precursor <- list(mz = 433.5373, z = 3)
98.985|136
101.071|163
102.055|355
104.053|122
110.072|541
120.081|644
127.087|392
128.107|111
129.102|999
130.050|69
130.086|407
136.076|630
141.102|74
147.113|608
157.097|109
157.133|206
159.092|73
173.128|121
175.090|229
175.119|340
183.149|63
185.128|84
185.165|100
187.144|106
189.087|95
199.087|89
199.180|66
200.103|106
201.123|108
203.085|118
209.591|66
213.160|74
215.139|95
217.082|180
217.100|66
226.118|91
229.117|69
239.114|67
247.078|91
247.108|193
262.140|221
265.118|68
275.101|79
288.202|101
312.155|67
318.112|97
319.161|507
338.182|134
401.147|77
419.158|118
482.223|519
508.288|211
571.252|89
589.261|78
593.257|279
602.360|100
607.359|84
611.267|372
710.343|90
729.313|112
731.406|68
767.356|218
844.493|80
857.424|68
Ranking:
  AMDTLGVEYGDK	99%
Modifications: none; Theoretical neutral mass: 1297.5860 Da; Mass error: +3.1 ppm; Source protein: Guanine nucleotide-binding protein G(o) subunit alpha (Gnao1, P18872); Residues: 87-98; Species: Mus musculus
Peak identities: y1 +K at 147.113, y2 +D at 262.140, y3 +G at 319.161, y4 +Y at 482.223, y5 +E at 611.267, y7 +GV at 767.356, b2 +AM at 203.085, b3 +D at 318.112, b4 +T at 419.158, b6 +LG at 589.261, y1-18 at 129.102, y1-17 at 130.086, y5-18 at 593.257, b4-18 at 401.147, b6-18 at 571.252, a2 at 175.090, immonium E at 102.055, immonium M at 104.053, immonium Y at 136.076

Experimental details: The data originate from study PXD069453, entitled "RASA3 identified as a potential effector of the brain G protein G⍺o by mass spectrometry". Organism: Mus musculus. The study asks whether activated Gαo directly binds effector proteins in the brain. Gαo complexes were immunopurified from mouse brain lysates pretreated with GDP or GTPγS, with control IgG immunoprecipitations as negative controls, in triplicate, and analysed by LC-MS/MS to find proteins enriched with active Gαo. Conditions of this sample: material: whole brain lysate immunoprecipitate; treatment: anti-Gαo IP, GDP; dose: 100 µM nucleotide; extract: gel plug in-gel tryptic digest. Proteins were subjected to digestion with trypsin. Instrument used: Q Exactive Plus.